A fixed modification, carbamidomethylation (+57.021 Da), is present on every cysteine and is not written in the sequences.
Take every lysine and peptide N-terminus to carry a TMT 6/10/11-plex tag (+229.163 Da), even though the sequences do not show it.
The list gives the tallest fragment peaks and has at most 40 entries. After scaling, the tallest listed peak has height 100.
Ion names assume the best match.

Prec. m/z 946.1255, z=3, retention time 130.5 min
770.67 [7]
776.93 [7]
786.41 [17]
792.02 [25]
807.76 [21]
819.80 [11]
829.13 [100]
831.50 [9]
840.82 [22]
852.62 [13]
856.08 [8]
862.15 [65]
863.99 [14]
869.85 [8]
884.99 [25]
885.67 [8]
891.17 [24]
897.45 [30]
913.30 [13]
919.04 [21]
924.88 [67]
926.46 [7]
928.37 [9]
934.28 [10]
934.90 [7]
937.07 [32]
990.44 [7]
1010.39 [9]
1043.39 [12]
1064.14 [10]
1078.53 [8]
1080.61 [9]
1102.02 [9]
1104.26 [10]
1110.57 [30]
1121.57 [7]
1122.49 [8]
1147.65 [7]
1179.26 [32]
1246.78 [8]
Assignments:
mz,ion
1043.39,y9
924.88,y15 2+
1246.78,y20 2+
831.50,y20 3+
819.80,b11 2+
897.45,b12 2+
1010.39,b14 2+
1110.57,b16 2+
1179.26,b17 2+
829.13,b18 3+
862.15,b19 3+
928.37,y8-H2O
937.07,b13-H2O 2+
Possible sequences:
* DPDM[+15.9949]VWDFWSLRPESLHQVSF - 0.40

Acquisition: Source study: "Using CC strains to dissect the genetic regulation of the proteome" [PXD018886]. The origin of the sample is Mus musculus. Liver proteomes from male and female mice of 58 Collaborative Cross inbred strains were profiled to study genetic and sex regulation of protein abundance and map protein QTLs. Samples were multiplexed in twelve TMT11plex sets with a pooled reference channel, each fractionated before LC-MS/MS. Experimental condition: material: liver; strain: Collaborative Cross inbred strains (mixed); mixed: 10 Collaborative Cross mice of both sexes plus pooled reference channel. The digestion used trypsin. Setup: Orbitrap Fusion Lumos, CID. The fragment scans are low resolution (about ±0.5 m/z).